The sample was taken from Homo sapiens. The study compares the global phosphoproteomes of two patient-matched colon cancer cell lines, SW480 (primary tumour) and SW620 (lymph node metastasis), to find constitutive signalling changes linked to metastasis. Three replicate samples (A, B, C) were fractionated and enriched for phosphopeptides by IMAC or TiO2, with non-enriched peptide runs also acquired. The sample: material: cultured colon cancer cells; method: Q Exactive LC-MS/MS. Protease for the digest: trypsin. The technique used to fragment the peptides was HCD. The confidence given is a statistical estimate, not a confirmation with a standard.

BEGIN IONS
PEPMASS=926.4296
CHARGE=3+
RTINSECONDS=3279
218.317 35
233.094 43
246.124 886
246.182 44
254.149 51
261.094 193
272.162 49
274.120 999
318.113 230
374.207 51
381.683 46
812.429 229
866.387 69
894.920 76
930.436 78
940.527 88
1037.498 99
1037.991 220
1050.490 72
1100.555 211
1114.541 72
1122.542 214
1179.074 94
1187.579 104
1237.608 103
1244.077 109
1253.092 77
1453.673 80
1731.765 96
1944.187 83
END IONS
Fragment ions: 246.182 -> y2; 812.429 -> y7; 940.527 -> y8; 1100.555 -> y9; 1237.608 -> y10; 1453.673 -> y12; 1731.765 -> y14; 866.387 -> y14(2+); 930.436 -> y15(2+); 1037.498 -> y17(2+); 1122.542 -> y19(2+); 274.120 -> b2; 272.162 -> y5-H2O(2+); 1244.077 -> y21-NH3(2+); 246.124 -> a2; 233.094 -> internal ME-CO; 261.094 -> internal ME; 318.113 -> internal MEG; 1037.991 -> y17(2+)+i
Rank 1: SWMEGLTLQDYSEHC(+57.02)KHNESVVK
Match confidence: 99%
Not ruled out: none found
Modified residues: carbamidomethylation on C15 | Precursor mass error: +3.0 ppm | Matched intensity: 84% | Source protein: 26S proteasome non-ATPase regulatory subunit 14 (PSMD14, O00487) | Location: 224-246 | Stretches of unproven order: S1-W2, M3-E4, G5-L6, T7-L8, D10-Y11, S12-E13, H17-V21, V22-K23